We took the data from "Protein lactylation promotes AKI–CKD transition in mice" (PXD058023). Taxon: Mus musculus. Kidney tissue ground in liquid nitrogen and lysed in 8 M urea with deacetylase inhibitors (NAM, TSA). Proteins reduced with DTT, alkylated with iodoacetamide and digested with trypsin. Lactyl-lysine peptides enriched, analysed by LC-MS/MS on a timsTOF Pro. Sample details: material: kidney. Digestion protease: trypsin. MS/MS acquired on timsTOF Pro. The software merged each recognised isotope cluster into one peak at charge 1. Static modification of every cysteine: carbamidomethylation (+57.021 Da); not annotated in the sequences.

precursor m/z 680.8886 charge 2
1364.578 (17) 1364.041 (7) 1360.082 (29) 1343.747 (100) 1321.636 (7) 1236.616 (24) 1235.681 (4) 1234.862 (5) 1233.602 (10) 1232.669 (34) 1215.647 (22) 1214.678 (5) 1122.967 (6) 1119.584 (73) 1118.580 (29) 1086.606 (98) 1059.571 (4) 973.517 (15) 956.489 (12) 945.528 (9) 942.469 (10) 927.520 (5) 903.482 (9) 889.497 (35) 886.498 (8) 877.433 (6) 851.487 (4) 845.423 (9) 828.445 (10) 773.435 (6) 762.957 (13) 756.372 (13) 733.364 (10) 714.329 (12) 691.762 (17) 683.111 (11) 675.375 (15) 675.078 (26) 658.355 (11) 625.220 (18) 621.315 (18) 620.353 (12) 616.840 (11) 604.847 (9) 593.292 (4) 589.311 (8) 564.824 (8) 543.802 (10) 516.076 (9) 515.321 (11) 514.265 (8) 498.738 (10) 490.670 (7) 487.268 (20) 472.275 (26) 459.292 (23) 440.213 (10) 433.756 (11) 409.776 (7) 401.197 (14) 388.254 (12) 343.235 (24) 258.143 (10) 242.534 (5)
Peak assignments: 388.254 y3, 459.292 y4, 675.375 y6, 889.497 y7, 1119.584 y9, 1232.669 y10, 616.840 y10^2, 343.235 b3, 472.275 b4, 773.435 b6, 973.517 b8, 487.268 b8^2, 1086.606 b9, 543.802 b9^2, 1214.678 b10, 258.143 y2-NH3, 1215.647 y10-NH3, 956.489 b8-NH3, 945.528 a8
Matches:
- KLTEK(+86.04)SEAIQK	0.90
Modifications: hydroxyisobutyrylation on K5; Intensity explained: 44%; Cleavages seen: 10 of 10; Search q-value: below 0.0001; Taxon: Mus musculus; Measured neutral mass: 1359.763 Da; Residues whose order the peaks leave open: none